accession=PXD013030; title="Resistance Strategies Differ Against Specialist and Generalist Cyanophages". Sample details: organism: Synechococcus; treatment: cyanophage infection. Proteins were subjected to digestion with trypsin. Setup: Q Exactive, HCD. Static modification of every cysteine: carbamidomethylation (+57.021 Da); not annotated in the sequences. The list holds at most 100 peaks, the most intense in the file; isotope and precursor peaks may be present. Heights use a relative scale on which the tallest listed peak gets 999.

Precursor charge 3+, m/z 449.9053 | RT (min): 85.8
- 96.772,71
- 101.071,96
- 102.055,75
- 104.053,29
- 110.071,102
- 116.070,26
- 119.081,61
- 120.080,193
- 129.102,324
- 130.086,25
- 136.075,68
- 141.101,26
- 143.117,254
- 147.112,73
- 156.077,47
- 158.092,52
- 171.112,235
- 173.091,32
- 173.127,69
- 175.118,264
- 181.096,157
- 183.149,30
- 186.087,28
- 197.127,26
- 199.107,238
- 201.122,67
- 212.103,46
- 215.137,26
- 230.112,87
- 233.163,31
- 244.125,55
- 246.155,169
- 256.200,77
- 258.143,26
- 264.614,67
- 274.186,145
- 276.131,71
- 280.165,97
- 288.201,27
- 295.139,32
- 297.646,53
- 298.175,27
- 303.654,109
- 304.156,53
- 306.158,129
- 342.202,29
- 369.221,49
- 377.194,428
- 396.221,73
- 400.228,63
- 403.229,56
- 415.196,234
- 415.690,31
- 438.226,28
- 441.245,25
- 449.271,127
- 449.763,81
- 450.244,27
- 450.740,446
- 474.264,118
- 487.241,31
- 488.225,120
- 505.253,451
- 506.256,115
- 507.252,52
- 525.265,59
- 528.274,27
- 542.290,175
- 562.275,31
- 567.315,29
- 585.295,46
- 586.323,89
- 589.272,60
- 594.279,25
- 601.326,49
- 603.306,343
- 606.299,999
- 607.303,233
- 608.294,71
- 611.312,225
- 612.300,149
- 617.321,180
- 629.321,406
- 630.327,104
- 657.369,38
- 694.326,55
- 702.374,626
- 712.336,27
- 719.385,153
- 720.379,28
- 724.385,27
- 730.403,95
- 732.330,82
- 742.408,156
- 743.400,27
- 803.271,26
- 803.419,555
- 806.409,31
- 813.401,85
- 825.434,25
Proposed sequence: unidentified
Observed mass: 1346.694 Da